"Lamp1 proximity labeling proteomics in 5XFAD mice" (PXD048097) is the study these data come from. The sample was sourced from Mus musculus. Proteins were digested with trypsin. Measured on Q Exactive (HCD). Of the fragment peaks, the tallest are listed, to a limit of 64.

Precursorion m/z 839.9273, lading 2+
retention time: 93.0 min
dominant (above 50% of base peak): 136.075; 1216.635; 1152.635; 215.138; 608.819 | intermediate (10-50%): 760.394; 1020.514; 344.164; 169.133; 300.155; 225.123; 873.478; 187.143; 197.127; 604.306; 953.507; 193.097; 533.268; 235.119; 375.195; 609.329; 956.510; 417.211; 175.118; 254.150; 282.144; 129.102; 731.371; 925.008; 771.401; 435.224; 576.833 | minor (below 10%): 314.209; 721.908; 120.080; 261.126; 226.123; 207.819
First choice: EIGYPVM(ox)IK(fo)ASAGGGGK
Certainty: 0.90
Mods: oxidation on M7 and formylation on K9
Error: +0.3 ppm
Cleavages seen: 8 of 16
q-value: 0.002
Taxon: Mus musculus
Neutral mass: 1677.840 Da
Residues whose order the peaks leave open: E1-G3, P5-V6, S11-A12, G13-K17
Peak labels:
y(1)-H2O: 129.102
immonium Y: 136.075
int(PV-CO): 169.133
int(PV): 197.127
a(2): 215.138
b(2)-H2O: 225.123
b(2)-H2O isotope: 226.123
int(M(ox)I): 261.126
b(3)-H2O: 282.144
b(3): 300.155
int(PVM(ox)): 344.164
y(5): 375.195
int(GYPV): 417.211
y(7): 533.268
y(8): 604.306
y(13)++: 608.819
y(9): 760.394
y(10): 873.478
y(11)-CH4SO: 956.510
y(11): 1020.514
y(13)-CH4SO: 1152.635
y(13): 1216.635